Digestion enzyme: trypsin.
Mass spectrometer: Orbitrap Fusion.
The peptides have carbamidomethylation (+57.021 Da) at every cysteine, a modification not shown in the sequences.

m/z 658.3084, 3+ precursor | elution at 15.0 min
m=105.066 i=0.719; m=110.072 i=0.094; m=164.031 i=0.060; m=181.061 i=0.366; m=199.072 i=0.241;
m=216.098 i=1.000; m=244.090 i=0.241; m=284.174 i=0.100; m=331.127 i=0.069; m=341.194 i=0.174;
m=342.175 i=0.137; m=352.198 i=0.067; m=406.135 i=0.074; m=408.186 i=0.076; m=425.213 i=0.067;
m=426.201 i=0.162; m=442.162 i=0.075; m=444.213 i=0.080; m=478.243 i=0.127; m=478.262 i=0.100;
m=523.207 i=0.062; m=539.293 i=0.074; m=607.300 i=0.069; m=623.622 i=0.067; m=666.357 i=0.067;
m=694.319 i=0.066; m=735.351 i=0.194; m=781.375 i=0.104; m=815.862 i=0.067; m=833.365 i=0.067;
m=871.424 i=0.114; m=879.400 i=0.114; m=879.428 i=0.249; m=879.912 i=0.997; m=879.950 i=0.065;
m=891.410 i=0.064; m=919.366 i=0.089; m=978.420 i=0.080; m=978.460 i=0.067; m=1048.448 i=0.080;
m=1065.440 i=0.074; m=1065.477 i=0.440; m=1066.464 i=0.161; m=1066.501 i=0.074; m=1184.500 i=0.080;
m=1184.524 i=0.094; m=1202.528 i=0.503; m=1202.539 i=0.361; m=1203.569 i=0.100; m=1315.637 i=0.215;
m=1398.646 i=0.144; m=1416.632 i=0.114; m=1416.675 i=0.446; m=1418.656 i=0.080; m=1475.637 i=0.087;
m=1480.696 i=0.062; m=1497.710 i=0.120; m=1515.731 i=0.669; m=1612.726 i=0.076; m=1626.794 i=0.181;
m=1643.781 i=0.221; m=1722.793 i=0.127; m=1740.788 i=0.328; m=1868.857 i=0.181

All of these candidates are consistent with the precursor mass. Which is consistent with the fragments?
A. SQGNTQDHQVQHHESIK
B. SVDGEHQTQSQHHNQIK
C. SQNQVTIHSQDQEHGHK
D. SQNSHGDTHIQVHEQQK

Best fit: C

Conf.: 99%
Labelled peaks:
Imm-H: 110.07
b2-NH3: 199.07
b2: 216.10
y2: 284.17
SQD internal: 331.13
y3: 341.19
NQV internal: 342.18
TIH internal: 352.20
y4: 478.24
y5: 607.30
y6: 735.35
y7-NH3: 833.37
y15(2+): 879.43
y8: 978.42
b9-NH3: 978.46
y9-NH3: 1048.45
y9: 1065.48
y10-H2O: 1184.52
y10: 1202.53
y11: 1315.64
y12-H2O: 1398.65
y12: 1416.68
y13-H2O: 1497.71
y13: 1515.73
y14-NH3: 1626.79
y14: 1643.78
y15-NH3: 1740.79
y16-NH3: 1868.86